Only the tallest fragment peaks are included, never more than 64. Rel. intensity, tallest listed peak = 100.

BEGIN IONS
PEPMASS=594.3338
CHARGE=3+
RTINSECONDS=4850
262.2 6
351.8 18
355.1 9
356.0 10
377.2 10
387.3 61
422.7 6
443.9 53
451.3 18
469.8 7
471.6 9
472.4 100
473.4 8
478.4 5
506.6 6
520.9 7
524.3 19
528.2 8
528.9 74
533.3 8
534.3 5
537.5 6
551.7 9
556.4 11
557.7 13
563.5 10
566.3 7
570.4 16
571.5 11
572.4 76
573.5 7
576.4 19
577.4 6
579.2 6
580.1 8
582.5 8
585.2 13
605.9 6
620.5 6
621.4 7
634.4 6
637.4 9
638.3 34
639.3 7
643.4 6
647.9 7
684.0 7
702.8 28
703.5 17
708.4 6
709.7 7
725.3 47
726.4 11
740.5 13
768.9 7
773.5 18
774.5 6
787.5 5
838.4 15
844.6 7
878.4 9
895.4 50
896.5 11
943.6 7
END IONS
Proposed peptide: [TMTpro]-GLVQALGLSNFN[Deamidated]SR
Est. probability: 80%
Not ruled out: [TMTpro]-GLVQALGLSN[Deamidated]FNSR [10%]
Source protein: Aldo-keto reductase family 1 member A1 (AKR1A1, P14550)
Location: 154-167
Neutral mass: 1779.980 Da
Marked peaks for the first candidate: 262.2 [y2] | 377.2 [y3] | 524.3 [y4] | 638.3 [y5] | 725.3 [y6] | 838.4 [y7] | 895.4 [y8] | 773.5 [b5] | 387.3 [b5^2+] | 443.9 [b6^2+] | 943.6 [b7] | 472.4 [b7^2+] | 528.9 [b8^2+] | 572.4 [b9^2+] | 702.8 [b11^2+] | 708.4 [y6-17] | 878.4 [y8-17] | 556.4 [b3-18] | 563.5 [b9-18^2+] | 639.3 [y5 isotope] | 726.4 [y6 isotope] | 774.5 [b5 isotope] | 896.5 [y8 isotope]

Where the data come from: The material is from Homo sapiens. Experimental condition: material: retina (macular punch inferior to fovea); mixed in multiplex: post-mortem interval 12 h and 18 h, 7 donors; fraction: high pH fraction 32% acetonitrile. Cleavage enzyme: trypsin. How were the spectra acquired? On Orbitrap Eclipse, using CID. Low-resolution MS/MS; allow 0.5 m/z on fragment masses.